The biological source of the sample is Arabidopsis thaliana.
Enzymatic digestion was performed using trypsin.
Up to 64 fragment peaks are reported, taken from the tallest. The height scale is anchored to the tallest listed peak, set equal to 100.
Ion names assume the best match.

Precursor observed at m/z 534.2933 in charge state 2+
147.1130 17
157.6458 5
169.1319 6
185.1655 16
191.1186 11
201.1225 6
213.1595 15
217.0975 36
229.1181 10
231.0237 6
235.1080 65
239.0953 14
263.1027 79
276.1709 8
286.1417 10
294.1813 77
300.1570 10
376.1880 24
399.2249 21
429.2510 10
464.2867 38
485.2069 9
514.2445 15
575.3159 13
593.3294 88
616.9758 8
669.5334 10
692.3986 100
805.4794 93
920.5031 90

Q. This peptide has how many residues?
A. 9 residues in total.

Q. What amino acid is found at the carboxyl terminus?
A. K (lysine).

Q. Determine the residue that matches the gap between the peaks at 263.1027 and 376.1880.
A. The match is leucine or isoleucine (L/I): gap 113.0853, residue mass 113.0841.

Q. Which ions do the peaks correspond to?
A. y1 = 147.11; internal LV-CO = 185.17; internal DL-CO = 201.12; internal LV = 213.16; internal DL = 229.12; a2 = 235.11; b2 = 263.10; y2-H2O = 276.17; internal VEG = 286.14; y2 = 294.18; internal EGI = 300.16; b3 = 376.19; internal LVEG = 399.22; y4 = 464.29; y5-H2O = 575.32; y5 = 593.33; y6 = 692.40; y7 = 805.48; y8 = 920.50

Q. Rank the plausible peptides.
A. FDLVEGIFK
Match confidence: firm, 99%

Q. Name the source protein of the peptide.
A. Small ribosomal subunit protein mS79 (rPPR3b) (At3g13160, Q9LK57), residues 157 to 165; number of other genes with the same peptide: 1.

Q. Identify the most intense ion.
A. That peak, m/z 692.3986, is y6: the last 6 residues (VEGIFK), charge 1+.

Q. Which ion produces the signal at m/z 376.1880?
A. For m/z 376.1880, the assignment is b3: the first 3 residues (FDL), charge 1+.

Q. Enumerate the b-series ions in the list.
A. b2 and b3.